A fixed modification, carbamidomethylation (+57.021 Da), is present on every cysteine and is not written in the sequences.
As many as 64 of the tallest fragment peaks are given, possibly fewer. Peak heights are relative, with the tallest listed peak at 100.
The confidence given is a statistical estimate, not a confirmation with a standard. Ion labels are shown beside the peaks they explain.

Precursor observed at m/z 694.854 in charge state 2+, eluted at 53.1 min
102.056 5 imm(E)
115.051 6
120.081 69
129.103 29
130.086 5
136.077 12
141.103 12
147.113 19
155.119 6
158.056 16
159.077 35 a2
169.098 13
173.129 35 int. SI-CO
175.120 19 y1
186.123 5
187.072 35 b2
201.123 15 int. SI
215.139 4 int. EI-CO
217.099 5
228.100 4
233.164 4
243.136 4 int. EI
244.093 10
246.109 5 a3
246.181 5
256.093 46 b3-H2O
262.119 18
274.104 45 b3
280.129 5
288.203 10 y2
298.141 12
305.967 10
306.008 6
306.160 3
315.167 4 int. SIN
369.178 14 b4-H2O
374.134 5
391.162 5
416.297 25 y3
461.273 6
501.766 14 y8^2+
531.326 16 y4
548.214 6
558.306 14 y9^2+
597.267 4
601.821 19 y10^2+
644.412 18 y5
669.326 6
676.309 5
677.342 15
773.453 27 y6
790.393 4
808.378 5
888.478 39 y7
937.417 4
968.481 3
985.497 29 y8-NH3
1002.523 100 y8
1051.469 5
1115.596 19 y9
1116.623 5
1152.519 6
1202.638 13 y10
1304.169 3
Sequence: DASINDEIDKLR
Est. probability: 99%
Other candidates: none
Backbone bonds with an ion: 10 of 11 | Source protein: UvrABC system protein B (uvrB, Q180R0) | Protein's organism: Clostridioides difficile | Neutral mass: 1387.693 Da | Stretches of unproven order: D1-A2

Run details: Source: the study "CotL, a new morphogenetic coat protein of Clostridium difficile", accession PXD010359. The sample derives from Clostridioides difficile 630. Proteins were proteolysed with trypsin. Fragmentation was carried out by HCD, with Q Exactive HF as the instrument.